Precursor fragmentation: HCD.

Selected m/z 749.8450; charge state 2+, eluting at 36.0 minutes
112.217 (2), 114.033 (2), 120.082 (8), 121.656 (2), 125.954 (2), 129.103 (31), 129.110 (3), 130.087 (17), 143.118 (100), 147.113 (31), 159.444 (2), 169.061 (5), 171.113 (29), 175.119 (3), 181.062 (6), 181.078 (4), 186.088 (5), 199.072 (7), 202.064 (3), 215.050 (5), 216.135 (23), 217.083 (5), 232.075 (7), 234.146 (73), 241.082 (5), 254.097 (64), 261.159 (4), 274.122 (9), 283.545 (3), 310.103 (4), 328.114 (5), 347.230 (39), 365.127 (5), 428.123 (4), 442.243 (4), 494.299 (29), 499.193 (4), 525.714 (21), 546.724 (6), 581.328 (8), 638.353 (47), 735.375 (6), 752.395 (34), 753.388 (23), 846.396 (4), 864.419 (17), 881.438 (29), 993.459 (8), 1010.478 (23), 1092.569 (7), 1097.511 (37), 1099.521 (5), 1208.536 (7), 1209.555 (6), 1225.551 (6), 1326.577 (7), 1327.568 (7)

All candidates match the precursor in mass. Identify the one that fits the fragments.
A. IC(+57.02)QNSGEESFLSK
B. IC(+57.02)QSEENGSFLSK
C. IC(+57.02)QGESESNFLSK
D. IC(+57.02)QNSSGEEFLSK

Best fit: B
How many b and y ions does each candidate match? 8 for A, 11 for B, 7 for C and 8 for D.

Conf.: 0.99
Assignments:
234.15	y2
638.35	y6
347.23	y3
1097.51	y10
752.40	y7
129.10	y1-18
147.11	y1
494.30	y4
881.44	y8
1010.48	y9
216.14	y2-18
864.42	y8-17
130.09	y1-17
274.12	b2
581.33	y5
993.46	y9-17
120.08	Imm-F
1208.54	y11-17
199.07	SE-18 internal
735.38	y7-17
217.08	SE internal
261.16	FL internal